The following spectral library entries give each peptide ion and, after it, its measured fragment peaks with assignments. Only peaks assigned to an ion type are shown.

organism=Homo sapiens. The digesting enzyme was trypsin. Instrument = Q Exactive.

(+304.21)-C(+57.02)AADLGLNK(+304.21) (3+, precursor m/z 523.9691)
(722.34 100) (b4),(892.45 80) (b6),(565.36 68) (y2),(451.32 37) (y1),(536.28 18) (b2),(607.32 15) (b3),
(678.44 13) (y3),(735.47 13) (y4),(835.43 11) (b5),(548.33 11) (y2-NH3),(465.24 9) (b1)
Confidence: 0.99